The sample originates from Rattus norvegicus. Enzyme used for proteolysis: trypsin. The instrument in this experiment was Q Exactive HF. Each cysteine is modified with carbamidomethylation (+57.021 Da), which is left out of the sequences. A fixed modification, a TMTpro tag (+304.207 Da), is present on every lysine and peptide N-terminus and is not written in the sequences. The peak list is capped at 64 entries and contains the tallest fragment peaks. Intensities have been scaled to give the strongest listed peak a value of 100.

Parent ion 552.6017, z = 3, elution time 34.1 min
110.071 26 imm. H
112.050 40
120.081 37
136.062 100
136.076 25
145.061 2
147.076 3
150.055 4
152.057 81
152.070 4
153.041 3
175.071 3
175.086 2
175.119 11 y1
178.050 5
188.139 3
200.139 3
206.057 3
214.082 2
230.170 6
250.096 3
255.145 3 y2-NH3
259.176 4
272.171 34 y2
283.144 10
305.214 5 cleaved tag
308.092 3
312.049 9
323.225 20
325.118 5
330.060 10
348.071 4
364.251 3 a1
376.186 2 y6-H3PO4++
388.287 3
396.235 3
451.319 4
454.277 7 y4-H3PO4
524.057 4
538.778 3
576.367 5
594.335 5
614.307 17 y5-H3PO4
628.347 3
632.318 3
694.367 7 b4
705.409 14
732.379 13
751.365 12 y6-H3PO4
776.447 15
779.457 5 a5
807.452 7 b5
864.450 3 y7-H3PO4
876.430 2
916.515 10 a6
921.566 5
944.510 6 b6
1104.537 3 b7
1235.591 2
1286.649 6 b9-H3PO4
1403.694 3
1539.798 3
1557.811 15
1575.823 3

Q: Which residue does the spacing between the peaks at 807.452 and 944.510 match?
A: The gap amounts to 137.058; the matching residue is histidine (H) at residue mass 137.059.

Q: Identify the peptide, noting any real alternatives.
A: {"SSQSLHCLS[Phospho]PR": "very high"}

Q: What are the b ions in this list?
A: b4, b5, b6 and b7.

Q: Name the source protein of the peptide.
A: Copine-6 (Cpne6, A6KH05), residues 322 to 332.